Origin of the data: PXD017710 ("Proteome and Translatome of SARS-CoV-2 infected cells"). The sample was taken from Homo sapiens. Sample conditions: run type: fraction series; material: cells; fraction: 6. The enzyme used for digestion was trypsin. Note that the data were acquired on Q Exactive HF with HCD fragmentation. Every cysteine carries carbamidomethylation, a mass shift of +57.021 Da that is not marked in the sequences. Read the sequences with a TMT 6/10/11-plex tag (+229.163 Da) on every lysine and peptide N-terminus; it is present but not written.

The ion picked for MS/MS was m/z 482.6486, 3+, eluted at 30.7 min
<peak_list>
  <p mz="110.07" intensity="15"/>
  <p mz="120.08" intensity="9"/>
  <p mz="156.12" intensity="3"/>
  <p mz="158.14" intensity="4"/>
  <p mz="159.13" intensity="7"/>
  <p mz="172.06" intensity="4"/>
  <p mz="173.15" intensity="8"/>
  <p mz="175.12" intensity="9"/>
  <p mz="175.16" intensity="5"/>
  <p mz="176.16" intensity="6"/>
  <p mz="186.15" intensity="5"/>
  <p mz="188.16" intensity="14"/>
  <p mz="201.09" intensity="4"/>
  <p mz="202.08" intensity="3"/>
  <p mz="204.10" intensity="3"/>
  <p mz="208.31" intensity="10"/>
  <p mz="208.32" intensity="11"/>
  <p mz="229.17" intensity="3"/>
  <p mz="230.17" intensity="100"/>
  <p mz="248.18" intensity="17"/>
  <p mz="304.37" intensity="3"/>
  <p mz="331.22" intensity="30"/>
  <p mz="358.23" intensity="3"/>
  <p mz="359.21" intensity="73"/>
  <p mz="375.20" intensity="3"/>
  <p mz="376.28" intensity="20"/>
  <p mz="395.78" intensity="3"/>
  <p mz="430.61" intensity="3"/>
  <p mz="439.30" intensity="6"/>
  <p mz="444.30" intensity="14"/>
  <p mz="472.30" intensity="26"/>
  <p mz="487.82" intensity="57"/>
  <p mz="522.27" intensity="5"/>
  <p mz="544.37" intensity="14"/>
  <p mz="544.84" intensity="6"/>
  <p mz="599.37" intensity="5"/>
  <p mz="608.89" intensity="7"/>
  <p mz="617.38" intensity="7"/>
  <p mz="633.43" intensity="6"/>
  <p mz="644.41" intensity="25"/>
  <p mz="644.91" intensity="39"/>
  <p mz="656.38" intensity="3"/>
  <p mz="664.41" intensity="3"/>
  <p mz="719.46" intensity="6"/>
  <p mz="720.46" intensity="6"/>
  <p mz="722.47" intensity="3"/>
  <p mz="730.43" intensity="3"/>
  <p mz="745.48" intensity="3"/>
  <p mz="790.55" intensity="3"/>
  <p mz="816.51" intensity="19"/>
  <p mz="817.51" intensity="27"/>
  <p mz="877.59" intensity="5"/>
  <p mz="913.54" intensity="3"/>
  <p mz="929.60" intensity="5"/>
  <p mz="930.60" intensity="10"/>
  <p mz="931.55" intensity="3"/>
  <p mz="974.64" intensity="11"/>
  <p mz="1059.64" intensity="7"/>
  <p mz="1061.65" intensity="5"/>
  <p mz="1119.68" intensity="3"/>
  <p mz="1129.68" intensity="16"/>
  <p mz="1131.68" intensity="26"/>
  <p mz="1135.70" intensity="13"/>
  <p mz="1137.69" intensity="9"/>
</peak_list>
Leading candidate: ELPSGKK
Posterior probability: 98%
Lower-ranked matches: n/a
Mods: only the fixed ones
Molecular formula: C57[13C]12H119N12[15N]3O17
Precursor error: +1.2 ppm
Explained intensity: 47%
Bonds covered: 5 of 6
Observed mass: 1444.924 Da
Order not fixed by the main ion series: G5-K6
Marked peaks: 230.17 (cleaved tag), 359.21 (b_1), 487.82 (y_5^2+), 331.22 (a_1), 472.30 (b_2), 376.28 (y_1), 444.30 (a_2), 544.37 (y_6^2+), 974.64 (y_5), 439.30 (y_4^2+), 877.59 (y_4), 599.37 (internal PSGK), 395.78 (y_3^2+), 656.38 (b_4), 790.55 (y_3)